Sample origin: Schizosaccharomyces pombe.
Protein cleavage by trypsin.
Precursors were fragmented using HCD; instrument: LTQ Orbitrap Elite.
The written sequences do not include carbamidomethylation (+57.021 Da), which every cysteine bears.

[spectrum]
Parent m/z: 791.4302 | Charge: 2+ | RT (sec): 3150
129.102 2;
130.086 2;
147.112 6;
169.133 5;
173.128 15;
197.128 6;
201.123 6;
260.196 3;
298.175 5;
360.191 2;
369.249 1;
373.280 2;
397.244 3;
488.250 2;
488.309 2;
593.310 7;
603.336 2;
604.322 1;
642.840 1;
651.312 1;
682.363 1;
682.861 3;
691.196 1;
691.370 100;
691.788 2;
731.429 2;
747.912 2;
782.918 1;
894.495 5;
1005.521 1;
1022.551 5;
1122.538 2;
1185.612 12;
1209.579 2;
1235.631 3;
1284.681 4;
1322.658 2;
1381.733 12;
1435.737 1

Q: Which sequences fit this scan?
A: SLPVYQYKDDLLK
Confidence in the match: 0.99

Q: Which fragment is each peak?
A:
129.102,y(1)-H2O+
130.086,y(1)-NH3+
147.112,y(1)+
169.133,int. PV-CO
173.128,a(2)+
197.128,int. PV
201.123,b(2)+
260.196,y(2)+
298.175,b(3)+
360.191,int. PVY
369.249,a(4)+
373.280,y(3)+
397.244,b(4)+
488.250,int. PVYQ
488.309,y(4)+
593.310,y(9)++
603.336,y(5)+
642.840,y(10)++
651.312,int. PVYQY
682.363,y(11)-H2O++
682.861,y(11)-NH3++
691.370,y(11)++
731.429,y(6)+
747.912,y(12)++
782.918,prec-NH3++
894.495,y(7)+
1005.521,y(8)-NH3+
1022.551,y(8)+
1185.612,y(9)+
1209.579,b(10)+
1284.681,y(10)+
1322.658,b(11)+
1381.733,y(11)+
1435.737,b(12)+

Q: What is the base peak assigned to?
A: m/z 691.370: y(11)++, the last 11 residues (PVYQYKDDLLK), charge 2+.